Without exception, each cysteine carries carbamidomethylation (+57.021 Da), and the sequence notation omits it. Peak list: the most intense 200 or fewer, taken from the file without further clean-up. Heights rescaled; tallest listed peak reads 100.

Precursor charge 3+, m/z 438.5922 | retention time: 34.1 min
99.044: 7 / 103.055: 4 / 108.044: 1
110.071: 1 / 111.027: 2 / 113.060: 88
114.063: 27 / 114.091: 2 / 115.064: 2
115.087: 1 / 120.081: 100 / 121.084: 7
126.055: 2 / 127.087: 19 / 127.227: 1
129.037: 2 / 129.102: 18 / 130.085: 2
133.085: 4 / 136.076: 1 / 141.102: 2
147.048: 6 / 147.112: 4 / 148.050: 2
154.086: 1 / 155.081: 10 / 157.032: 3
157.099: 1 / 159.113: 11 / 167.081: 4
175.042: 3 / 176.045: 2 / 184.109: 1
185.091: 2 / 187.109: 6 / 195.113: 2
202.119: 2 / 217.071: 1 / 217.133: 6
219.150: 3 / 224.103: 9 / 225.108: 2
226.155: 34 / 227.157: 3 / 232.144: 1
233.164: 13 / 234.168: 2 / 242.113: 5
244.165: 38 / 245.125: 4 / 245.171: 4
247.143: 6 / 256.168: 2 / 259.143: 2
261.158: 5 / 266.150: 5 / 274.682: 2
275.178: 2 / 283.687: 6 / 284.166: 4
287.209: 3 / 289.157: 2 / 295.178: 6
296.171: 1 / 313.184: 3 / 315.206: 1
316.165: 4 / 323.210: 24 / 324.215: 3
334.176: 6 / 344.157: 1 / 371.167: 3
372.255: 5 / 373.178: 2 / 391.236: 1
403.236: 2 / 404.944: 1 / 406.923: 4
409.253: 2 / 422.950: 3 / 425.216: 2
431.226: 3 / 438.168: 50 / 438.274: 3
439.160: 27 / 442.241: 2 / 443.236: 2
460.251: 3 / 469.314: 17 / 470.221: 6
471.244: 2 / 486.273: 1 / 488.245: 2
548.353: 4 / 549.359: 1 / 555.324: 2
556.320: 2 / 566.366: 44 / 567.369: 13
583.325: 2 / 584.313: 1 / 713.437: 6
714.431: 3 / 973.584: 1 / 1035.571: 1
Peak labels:
147.112: y(1) +K
244.165: y(2) +P
372.255: y(3) +K
469.314: y(4) +P
566.366: y(5) +P
283.687: y(5) 2+
713.437: y(6) +F
973.584: y(8) +FL
155.081: b(2) +GP
242.113: b(3) +S
488.245: b(5) +VF
129.102: y(1)-H2O
130.085: y(1)-NH3
226.155: y(2)-H2O
275.178: y(5)-NH3 2+
224.103: b(3)-H2O
583.325: b(6)-H2O
127.087: a(2)
460.251: a(5)
159.113: int. SV-CO
167.081: int. PS-H2O
185.091: int. PS
187.109: int. SV
195.113: int. PP
219.150: int. VF-CO
233.164: int. FL-CO
247.143: int. VF
261.158: int. FL
316.165: int. SVF-H2O
334.176: int. SVF
431.226: int. PSVF
120.081: Imm-F
121.084: Imm-F iso1
225.108: b(3)-H2O iso1
227.157: y(2)-H2O iso1
234.168: int. FL-CO iso1
245.171: y(2) iso1
567.369: y(5) iso1
Sequence: GPSVFLFPPKPK [possible, 50%]; alternatively GPSVFIFPPKPK [possible, 50%]
Leucine and isoleucine cannot be told apart here.

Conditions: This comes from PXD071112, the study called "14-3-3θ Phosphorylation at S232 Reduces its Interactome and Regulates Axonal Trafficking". The sample under study is from Mus musculus. Sample conditions: material: cerebral cortex; genotype: 14-3-3θ S232A knock-in; sex: male; time: 3 months of age; extract: anti-14-3-3θ immunoprecipitation. Protein digestion was performed with trypsin. MS instrument: LTQ Orbitrap Velos | fragmentation: HCD.